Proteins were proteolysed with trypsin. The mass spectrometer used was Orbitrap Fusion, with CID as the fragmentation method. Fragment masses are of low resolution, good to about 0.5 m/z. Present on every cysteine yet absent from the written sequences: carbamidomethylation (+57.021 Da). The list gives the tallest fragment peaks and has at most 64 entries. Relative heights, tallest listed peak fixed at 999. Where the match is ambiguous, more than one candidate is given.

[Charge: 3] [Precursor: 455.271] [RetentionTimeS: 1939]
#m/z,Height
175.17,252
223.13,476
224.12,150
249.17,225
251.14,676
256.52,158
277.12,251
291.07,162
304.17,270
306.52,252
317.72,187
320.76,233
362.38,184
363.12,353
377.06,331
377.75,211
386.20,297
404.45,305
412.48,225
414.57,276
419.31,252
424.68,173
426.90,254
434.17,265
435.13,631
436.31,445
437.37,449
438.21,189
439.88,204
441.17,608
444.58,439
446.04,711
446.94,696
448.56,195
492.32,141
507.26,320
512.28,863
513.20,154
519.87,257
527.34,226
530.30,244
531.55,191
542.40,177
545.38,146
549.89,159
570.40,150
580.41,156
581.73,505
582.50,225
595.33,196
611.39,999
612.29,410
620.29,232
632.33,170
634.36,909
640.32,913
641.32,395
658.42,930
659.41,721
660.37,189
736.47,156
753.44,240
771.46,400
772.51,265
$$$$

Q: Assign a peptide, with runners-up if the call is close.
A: ERLQIIVAHER
Chance of being right: 99%
Lower-ranked matches: none

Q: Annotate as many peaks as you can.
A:
175.17,y1
304.17,y2
306.52,y5++
320.76,b5++
363.12,y6++
377.06,b6++
419.31,y7++
426.90,b7++
441.17,y3
512.28,y4
513.20,y4 iso1
527.34,b4
595.33,b10++
611.39,y5
612.29,y5 iso1
640.32,b5
641.32,b5 iso1
753.44,b6

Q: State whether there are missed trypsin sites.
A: Number missed: 1, directly after R2.